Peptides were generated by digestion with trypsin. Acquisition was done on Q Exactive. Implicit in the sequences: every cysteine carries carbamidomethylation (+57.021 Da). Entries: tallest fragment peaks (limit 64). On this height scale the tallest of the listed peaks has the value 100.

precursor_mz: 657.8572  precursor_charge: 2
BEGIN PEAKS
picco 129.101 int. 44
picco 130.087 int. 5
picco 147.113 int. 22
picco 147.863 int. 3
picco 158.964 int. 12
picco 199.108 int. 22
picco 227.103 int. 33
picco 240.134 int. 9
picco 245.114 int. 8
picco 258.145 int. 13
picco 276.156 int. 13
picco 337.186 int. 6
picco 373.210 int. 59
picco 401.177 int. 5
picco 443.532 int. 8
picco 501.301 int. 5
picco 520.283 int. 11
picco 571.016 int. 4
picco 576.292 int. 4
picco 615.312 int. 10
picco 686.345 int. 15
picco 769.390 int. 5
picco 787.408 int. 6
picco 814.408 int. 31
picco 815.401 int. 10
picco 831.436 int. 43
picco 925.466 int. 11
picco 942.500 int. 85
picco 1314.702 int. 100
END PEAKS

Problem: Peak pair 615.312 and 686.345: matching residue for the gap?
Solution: The step is 71.033; alanine (A) has residue mass 71.037 and matches it.

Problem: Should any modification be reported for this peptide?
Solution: No, there is none to report.

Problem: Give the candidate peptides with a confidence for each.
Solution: RDEITAQKPEK
Probability: 99%

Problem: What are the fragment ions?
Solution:
y(1)-NH3 130.087
y(1) 147.113
int. PE-CO 199.108
int. PE 227.103
y(2)-H2O 258.145
y(2) 276.156
y(3) 373.210
b(3) 401.177
y(4) 501.301
b(9)++ 520.283
b(10)-NH3++ 576.292
b(5) 615.312
b(6) 686.345
b(7) 814.408
b(8)-NH3 925.466
b(8) 942.500
precursor 1314.702

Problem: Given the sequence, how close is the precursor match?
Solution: Against the calculated m/z of 657.8542, the error is +4.5 ppm.

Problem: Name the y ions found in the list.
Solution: y1, y2, y3 and y4.